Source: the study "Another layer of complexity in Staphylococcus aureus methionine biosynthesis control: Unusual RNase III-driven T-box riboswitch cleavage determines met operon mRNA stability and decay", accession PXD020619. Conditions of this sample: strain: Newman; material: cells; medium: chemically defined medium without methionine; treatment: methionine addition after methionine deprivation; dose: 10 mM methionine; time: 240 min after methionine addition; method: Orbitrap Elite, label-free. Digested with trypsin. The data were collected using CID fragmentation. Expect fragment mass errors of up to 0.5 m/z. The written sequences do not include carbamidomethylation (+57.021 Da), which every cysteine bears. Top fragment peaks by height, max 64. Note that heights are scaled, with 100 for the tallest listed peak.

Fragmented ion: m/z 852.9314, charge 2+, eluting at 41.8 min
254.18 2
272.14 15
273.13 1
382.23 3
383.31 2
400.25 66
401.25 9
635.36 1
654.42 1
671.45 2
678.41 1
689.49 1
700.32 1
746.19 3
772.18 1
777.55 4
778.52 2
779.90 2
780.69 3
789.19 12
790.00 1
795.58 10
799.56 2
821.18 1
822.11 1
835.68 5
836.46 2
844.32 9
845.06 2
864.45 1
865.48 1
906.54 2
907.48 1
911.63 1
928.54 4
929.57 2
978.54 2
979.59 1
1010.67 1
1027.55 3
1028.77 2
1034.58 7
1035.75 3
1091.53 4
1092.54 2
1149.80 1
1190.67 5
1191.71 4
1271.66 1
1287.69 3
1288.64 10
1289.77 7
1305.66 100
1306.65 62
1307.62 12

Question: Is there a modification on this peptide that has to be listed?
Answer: Modifications to report: none.

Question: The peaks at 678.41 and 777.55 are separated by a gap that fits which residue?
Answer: Measured gap 99.14 versus residue mass 99.07: a match to valine (V).

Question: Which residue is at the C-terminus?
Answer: Lysine, symbol K.

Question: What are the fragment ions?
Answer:
400.25 → y3 +PRK
678.41 → y5 +YD
777.55 → y6 +V
906.54 → y7 +E
1034.58 → y8 +K
746.19 → y12++
795.58 → y13++ +V
671.45 → b6
928.54 → b8 +KE
1027.55 → b9 +V
1190.67 → b10 +Y
1305.66 → b11 +D
382.23 → y3-H2O
1287.69 → b11-H2O
1288.64 → b11-NH3
844.32 → precursor-H2O++
401.25 → y3 M+1
778.52 → y6 M+1
907.48 → y7 M+1
929.57 → b8 M+1
1035.75 → y8 M+1
1191.71 → b10 M+1
1289.77 → b11-NH3 M+1
1306.65 → b11 M+1

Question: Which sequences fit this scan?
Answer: DVLNNDKEVYDPRK, almost certain, 99%

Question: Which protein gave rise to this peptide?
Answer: Fructose-bisphosphate aldolase (fba, P67477), residues 246 to 259.

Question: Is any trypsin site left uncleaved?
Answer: 2 found, after K7 and R13.

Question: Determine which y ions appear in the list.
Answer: y3, y5, y6, y7, y8, y12 and y13.